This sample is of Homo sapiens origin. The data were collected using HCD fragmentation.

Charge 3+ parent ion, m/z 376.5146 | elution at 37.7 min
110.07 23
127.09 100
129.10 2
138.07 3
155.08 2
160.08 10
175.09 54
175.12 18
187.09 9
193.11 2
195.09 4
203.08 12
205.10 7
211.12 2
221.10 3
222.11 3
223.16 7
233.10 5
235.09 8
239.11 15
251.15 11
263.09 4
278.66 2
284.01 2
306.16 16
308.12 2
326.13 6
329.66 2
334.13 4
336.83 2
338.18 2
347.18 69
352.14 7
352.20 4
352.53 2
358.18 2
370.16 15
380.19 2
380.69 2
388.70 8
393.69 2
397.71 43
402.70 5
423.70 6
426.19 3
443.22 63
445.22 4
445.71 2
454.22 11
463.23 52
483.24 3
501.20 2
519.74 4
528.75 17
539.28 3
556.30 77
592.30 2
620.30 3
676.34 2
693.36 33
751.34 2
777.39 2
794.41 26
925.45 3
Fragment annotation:
  175.12 y1
  306.16 y2
  443.22 y3
  222.11 y3^2
  556.30 y4
  278.66 y4^2
  693.36 y5
  347.18 y5^2
  794.41 y6
  397.71 y6^2
  925.45 y7
  463.23 y7^2
  528.75 y8^2
  203.08 b2
  426.19 y3-17
  539.28 y4-17
  676.34 y5-17
  777.39 y6-17
  388.70 y6-18^2
  454.22 y7-18^2
  519.74 y8-18^2
  175.09 a2
  205.10 internal-MT-28
  211.12 internal-TH-28
  221.10 internal-TH-18
  223.16 internal-HL-28
  233.10 internal-MT
  235.09 internal-MM-28
  239.11 internal-TH
  251.15 internal-HL
  263.09 internal-MM
  352.14 internal-MTH-18
  352.20 internal-THL
  370.16 internal-MTH
  483.24 internal-MTHL
  501.20 internal-MMTH
  110.07 immonium H
Putative peptide: AMMTHLHMR
ID confidence: 99%
PTMs: none; Formula: C46H78N16O11S3; Error: +1.9 ppm; Share of listed intensity explained: 77%; Backbone bonds with an ion: 8 of 8; Measured neutral mass: 1126.522 Da